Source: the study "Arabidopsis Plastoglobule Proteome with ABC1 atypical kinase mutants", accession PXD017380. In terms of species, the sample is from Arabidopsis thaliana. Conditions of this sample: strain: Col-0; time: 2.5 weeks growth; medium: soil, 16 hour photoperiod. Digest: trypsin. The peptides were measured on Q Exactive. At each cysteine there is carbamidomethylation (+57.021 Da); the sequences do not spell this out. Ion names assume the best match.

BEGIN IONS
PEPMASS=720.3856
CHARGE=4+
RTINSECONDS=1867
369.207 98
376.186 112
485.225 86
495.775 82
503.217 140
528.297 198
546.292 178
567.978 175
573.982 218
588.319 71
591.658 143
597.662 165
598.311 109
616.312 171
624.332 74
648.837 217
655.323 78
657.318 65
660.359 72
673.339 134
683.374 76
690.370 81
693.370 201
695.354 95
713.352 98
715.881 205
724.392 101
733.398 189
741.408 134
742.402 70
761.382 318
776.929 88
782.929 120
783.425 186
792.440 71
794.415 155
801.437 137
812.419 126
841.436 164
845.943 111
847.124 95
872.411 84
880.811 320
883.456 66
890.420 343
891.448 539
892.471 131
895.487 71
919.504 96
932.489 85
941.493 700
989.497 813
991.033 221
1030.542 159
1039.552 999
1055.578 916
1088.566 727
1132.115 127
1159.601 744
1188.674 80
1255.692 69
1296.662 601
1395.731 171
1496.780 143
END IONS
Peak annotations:
- y3, 376.186
- y5, 546.292
- y7, 761.382
- y8, 890.420
- y9, 989.497
- y10, 1088.566
- y11, 1159.601
- y12, 1296.662
- y12^2, 648.837
- y13, 1395.731
- y14, 1496.780
- y16^2, 841.436
- y18^2, 941.493
- y19^2, 991.033
- y20^2, 1039.552
- y20^3, 693.370
- y22^2, 1132.115
- y24^3, 847.124
- y25^3, 880.811
- b5, 616.312
- b6, 673.339
- b7, 801.437
- b14^2, 742.402
- b15^3, 528.297
- b16^3, 573.982
- b17^3, 597.662
- y6-NH3, 657.318
- y8-H2O, 872.411
- y17-NH3^2, 883.456
- y18-H2O^2, 932.489
- y20-H2O^2, 1030.542
- b4-H2O, 485.225
- b5-H2O, 598.311
- b6-H2O, 655.323
- b7-H2O, 783.425
- b13-NH3^2, 683.374
- b14-H2O^2, 733.398
- b15-H2O^2, 782.929
- a5, 588.319
- p-H2O^4, 715.881
Top candidate: THTYIGKPVVTNATVHAVVESQGLNDK
How sure: almost certain
Modifications: none
Chemical formula: C126H204N36O41
Share of listed intensity explained: 72%
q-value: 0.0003